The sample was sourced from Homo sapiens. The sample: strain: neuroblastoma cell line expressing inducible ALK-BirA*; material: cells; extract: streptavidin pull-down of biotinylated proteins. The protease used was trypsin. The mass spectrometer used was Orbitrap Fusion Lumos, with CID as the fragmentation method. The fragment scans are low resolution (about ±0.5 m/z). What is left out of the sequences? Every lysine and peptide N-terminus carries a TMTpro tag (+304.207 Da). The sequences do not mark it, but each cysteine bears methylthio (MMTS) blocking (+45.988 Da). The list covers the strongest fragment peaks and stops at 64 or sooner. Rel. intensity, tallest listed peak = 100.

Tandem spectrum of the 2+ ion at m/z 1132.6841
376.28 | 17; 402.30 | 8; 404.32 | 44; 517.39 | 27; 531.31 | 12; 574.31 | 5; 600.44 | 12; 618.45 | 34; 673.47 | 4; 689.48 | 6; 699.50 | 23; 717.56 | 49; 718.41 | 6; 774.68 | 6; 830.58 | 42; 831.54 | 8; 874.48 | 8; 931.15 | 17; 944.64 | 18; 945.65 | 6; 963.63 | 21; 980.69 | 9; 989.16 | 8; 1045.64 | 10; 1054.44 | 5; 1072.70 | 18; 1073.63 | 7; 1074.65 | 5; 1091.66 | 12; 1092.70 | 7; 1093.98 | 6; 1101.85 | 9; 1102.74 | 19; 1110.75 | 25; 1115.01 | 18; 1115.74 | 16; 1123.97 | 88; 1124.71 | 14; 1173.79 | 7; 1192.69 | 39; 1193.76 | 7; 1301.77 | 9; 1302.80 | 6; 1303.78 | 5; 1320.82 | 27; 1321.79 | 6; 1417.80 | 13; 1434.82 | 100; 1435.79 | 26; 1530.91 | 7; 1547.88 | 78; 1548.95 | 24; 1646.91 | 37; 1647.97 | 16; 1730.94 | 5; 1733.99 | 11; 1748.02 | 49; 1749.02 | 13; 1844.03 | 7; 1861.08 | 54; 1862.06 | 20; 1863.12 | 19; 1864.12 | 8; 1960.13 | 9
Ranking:
1. VLTVINQTQKENLR (very strong, 99%)
Formula: C87[13C]14H176N24[15N]4O29; Precursor error: +1.2 ppm; Explained intensity: 85%; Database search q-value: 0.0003; From protein: Large ribosomal subunit protein uL29 (RPL35, P42766); Species: Homo sapiens; Precursor neutral mass: 2263.354 Da; Order taken from the database: none
Marked peaks:
| m/z | ion |
|---|---|
| 402.30 | y3+ |
| 531.31 | y4+ |
| 963.63 | y5+ |
| 1091.66 | y6+ |
| 1192.69 | y7+ |
| 1320.82 | y8+ |
| 1434.82 | y9+ |
| 1547.88 | y10+ |
| 774.68 | y10++ |
| 1646.91 | y11+ |
| 1748.02 | y12+ |
| 874.48 | y12++ |
| 1861.08 | y13+ |
| 931.15 | y13++ |
| 404.32 | b1+ |
| 517.39 | b2+ |
| 618.45 | b3+ |
| 717.56 | b4+ |
| 830.58 | b5+ |
| 944.64 | b6+ |
| 1072.70 | b7+ |
| 1173.79 | b8+ |
| 1301.77 | b9+ |
| 1733.99 | b10+ |
| 989.16 | b12++ |
| 1045.64 | b13++ |
| 1417.80 | y9-NH3+ |
| 1530.91 | y10-NH3+ |
| 1730.94 | y12-NH3+ |
| 1844.03 | y13-NH3+ |
| 600.44 | b3-H2O+ |
| 699.50 | b4-H2O+ |
| 1960.13 | b12-NH3+ |
| 376.28 | a1+ |
| 689.48 | a4+ |
| 1123.97 | parent-H2O++ |
| 718.41 | b4+ isotope |
| 831.54 | b5+ isotope |
| 1092.70 | y6+ isotope |
| 1193.76 | y7+ isotope |
| 1321.79 | y8+ isotope |
| 1435.79 | y9+ isotope |
| 1548.95 | y10+ isotope |
| 1647.97 | y11+ isotope |
| 1749.02 | y12+ isotope |
| 1862.06 | y13+ isotope |